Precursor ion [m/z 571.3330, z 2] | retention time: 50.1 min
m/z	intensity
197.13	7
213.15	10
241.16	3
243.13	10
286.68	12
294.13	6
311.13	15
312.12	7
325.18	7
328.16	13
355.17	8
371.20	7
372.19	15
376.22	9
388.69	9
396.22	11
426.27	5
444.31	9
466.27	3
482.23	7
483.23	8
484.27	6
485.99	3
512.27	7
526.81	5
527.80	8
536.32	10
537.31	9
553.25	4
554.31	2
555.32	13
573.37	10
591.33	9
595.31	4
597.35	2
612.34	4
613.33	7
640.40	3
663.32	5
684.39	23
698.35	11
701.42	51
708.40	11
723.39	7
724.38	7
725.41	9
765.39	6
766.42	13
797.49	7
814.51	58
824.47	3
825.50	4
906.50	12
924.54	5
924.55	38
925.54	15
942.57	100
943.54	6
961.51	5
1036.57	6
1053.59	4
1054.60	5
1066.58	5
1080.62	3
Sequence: AQQIEQLLAK
P(correct): 0.90
Mods: none; Precursor error: +1.0 ppm; Protein match: CubicO group peptidase, beta-lactamase class C family (SAMN05444388_11120, A0A1M5T7T5); Protein positions: 27-36; Protein's organism: Flavobacterium johnsoniae; Neutral mass: 1140.651 Da
What each peak is: y4 = 444.31, y6 = 701.42, y7 = 814.51, y8 = 942.57, b3 = 328.16, b6 = 698.35, y6-NH3 = 684.39, y8-H2O = 924.55, y8-NH3 = 925.54, y9-NH3 = 1053.59, y9-H2O++ = 526.81, b3-NH3 = 311.13, b5-NH3 = 553.25, b8-H2O = 906.50, y9-NH3 13C = 1054.60

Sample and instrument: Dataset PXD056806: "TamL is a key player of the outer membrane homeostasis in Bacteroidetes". Sample: Flavobacterium johnsoniae. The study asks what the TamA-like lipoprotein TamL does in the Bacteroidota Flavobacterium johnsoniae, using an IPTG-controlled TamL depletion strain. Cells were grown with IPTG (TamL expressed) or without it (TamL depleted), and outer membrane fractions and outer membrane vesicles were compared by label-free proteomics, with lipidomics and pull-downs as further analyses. Sample conditions: medium: CYE medium. Peptides were produced with trypsin as the protease. Acquisition was done on timsTOF Pro.